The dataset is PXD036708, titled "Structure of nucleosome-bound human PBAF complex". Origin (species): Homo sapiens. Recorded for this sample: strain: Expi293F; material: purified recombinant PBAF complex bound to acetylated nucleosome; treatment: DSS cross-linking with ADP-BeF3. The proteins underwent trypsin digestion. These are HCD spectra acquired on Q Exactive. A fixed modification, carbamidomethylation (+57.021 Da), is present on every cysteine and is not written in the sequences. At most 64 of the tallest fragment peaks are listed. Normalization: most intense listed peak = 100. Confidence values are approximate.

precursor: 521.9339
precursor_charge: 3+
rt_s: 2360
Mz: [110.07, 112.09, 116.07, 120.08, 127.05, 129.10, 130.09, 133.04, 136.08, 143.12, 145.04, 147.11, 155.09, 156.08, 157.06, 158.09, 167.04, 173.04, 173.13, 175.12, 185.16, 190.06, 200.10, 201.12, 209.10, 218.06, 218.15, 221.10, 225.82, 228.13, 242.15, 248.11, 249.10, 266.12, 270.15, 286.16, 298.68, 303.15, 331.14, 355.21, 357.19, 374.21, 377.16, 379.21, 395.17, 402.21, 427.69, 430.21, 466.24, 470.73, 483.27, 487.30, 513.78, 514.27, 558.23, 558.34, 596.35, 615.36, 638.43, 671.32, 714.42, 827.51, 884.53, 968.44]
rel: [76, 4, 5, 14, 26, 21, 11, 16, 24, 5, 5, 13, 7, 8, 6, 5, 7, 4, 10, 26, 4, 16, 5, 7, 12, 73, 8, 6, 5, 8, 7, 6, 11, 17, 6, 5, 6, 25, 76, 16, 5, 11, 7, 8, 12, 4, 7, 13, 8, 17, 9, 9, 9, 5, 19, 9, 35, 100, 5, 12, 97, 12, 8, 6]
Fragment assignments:
y1: 147.11
y2: 218.15
y3: 355.21
y4: 483.27
y5: 596.35
y5++: 298.68
b2: 266.12
b3: 395.17
b4: 558.23
b5: 671.32
b8: 968.44
y1-H2O: 129.10
y1-NH3: 130.09
y2-NH3: 201.12
y4-NH3: 466.24
b2-H2O: 248.11
b2-NH3: 249.10
b3-H2O: 377.16
int(LQH): 379.21
Imm-H: 110.07
Imm-Y: 136.08
Call: HQEYLN(-17.03)SILQHAK (70%); something else (30%)
Precursor neutral mass: 1562.780 Da